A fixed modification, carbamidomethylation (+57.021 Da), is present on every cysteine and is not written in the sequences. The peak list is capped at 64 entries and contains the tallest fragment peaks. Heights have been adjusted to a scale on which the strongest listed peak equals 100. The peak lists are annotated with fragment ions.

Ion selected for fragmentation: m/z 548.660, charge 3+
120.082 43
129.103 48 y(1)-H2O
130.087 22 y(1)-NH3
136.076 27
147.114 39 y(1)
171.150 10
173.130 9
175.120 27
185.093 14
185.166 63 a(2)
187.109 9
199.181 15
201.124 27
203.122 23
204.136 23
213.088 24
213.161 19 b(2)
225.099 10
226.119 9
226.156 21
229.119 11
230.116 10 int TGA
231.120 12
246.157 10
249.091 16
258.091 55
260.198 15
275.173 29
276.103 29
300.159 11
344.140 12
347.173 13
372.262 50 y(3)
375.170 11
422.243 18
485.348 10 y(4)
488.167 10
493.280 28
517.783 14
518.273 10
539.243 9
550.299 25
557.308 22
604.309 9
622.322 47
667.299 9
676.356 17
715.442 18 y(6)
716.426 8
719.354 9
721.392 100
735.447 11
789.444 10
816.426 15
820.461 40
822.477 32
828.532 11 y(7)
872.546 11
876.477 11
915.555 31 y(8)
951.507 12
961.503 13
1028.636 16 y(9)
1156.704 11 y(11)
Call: IVSSTGALSLTEIPKK [0.99]
Mods: none
Formula: C73H130N18O24
Order not shown by the fragments: I1-V2, S3-T5, G6-A7, T11-E12, P14-K15

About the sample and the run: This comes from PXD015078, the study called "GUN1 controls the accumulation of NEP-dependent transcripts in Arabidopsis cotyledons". The sample was prepared from Arabidopsis thaliana. Sample details: strain: Col-0; genotype: wild type; material: seedlings (cotyledons); treatment: lincomycin; time: 6 days after sowing; extract: soluble protein fraction. Digestion enzyme: trypsin. MS instrument: Q Exactive.